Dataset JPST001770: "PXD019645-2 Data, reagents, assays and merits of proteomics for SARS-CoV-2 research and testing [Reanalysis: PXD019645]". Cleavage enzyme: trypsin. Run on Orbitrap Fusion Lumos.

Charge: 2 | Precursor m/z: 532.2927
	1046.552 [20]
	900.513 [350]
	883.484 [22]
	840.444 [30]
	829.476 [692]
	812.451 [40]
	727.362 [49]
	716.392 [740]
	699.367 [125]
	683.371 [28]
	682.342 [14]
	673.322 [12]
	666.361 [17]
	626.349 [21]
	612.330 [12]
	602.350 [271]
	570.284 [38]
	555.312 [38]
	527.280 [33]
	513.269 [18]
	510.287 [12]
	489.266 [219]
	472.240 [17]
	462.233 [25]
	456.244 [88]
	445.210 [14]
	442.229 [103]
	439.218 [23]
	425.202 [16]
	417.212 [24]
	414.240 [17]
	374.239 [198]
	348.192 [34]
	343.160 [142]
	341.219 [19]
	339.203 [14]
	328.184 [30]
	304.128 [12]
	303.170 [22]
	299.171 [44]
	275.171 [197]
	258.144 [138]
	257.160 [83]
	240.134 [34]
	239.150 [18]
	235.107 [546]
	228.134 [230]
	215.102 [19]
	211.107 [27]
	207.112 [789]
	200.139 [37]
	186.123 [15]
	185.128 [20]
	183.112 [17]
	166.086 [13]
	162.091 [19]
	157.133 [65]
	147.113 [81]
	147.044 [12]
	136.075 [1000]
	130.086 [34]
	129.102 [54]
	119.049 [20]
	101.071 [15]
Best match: YAINLDVQK, near certain
Modified residues: none; Chemical formula: C48H78N12O15; Calculated monoisotopic mass: 1062.5710 Da; Mass error: -0.1 ppm; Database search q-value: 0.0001; Observed mass: 1062.571 Da
Identified fragments:
136.075,imm. Y
207.112,a2
716.392,y6
829.476,y7
235.107,b2
900.513,y8
602.350,y5
228.134,internal IN
489.266,y4
374.239,y3
275.171,y2
343.160,internal NLD
258.144,y2-NH3
699.367,y6-NH3
442.229,internal NLDV
456.244,internal INLD
257.160,y2-H2O
147.113,y1
157.133,internal AI-CO
129.102,y1-H2O
299.171,internal AIN
812.451,y7-NH3
200.139,internal IN-CO
130.086,y1-NH3
348.192,b3
328.184,internal LDV
462.233,b4
883.484,y8-NH3
185.128,internal AI
215.102,internal DV
341.219,internal INL
472.240,y4-NH3
101.071,imm. Q
445.210,b4-NH3
673.322,b6-NH3